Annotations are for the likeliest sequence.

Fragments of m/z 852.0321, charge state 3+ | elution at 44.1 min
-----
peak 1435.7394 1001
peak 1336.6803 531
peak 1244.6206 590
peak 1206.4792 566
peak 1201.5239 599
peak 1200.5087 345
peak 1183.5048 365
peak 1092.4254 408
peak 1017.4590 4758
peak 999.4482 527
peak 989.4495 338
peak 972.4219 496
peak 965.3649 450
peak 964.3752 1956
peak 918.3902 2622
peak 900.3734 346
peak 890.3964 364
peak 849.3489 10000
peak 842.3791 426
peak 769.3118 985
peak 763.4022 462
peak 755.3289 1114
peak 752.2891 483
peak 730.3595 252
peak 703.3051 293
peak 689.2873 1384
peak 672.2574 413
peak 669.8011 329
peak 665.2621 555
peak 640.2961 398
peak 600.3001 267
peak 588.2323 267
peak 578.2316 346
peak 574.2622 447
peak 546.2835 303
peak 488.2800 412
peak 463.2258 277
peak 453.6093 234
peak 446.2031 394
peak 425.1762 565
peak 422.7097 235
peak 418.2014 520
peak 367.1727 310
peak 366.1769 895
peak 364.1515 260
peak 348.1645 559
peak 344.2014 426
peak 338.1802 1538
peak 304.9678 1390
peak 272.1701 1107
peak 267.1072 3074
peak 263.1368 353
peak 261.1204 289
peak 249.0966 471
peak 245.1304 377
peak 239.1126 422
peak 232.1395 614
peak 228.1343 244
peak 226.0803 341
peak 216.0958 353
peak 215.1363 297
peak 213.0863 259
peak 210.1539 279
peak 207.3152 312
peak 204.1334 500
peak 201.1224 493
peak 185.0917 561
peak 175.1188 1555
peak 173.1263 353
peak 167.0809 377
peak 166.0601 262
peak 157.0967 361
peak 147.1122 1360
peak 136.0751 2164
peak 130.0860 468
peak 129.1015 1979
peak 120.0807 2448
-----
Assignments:
mz,ion
120.0807,imm F
136.0751,imm Y
157.0967,int. PS-CO
167.0809,int. PS-H2O
175.1188,y(1)
185.0917,int. PS
213.0863,int. DP
216.0958,b(2)
228.1343,int. QV
232.1395,y(2)
239.1126,int. HT
261.1204,b(5)-H2O++
263.1368,int. YV
418.2014,y(4)
425.1762,y(8)++
446.2031,int. PSFN
574.2622,int. PSFNQ
578.2316,y(5)
640.2961,b(6)
665.2621,y(6)
689.2873,int. PSFNQD
752.2891,y(7)
755.3289,b(7)
769.3118,y(14)++
849.3489,y(8)
890.3964,a(8)
900.3734,y(16)++
918.3902,b(8)
964.3752,y(9)
999.4482,b(9)-H2O
1017.4590,b(9)
1092.4254,y(10)
1201.5239,b(11)
1206.4792,y(11)
Best match: SQVSHTDYVPSFNQDPSSC(+57.02)GEGR [99%]
Modifications: carbamidomethylation on C19 | Theoretical neutral mass: 2553.0826 Da | Protein: U5 small nuclear ribonucleoprotein TSSC4 (Tssc4, Q9JHE7) | Residues: 187-209 | Neutral mass: 2553.074 Da

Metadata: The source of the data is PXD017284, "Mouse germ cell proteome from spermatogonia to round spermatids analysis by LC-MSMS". Species of origin: Mus musculus. Sample conditions: material: male germ cells; fraction: fraction 1. Proteins were cut into peptides with trypsin. Recorded with HCD fragmentation (instrument: Q Exactive HF).